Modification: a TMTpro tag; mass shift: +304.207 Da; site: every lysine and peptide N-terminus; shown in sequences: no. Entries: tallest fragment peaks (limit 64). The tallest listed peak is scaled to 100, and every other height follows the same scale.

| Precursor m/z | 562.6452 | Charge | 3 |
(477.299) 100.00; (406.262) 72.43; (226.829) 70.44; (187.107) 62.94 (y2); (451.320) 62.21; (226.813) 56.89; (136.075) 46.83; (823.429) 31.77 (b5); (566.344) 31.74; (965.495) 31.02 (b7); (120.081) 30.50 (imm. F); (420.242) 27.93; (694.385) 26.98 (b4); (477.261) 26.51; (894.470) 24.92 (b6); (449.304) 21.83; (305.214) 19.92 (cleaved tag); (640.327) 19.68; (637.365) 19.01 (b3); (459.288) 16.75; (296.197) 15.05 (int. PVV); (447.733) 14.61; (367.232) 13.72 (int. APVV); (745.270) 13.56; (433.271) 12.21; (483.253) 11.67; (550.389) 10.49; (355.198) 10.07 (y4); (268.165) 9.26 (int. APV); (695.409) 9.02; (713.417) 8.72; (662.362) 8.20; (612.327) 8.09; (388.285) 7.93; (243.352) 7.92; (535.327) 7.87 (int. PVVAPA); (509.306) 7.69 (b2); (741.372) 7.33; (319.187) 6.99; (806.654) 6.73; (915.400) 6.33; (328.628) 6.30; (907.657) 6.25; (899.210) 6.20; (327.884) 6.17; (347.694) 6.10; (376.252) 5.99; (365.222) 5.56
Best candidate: FGQGEAAPVVAPAPA - 99%
PTMs: only the fixed ones
Intensity explained: 30%
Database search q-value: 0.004
Measured neutral mass: 1684.914 Da
Peptide ends: one end was not made by the enzyme
Residues the ladder does not order: F1-G2, P8-A11, P12-A13, P14-A15

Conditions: Proteins were digested with trypsin. The instrument used was Orbitrap Fusion Lumos.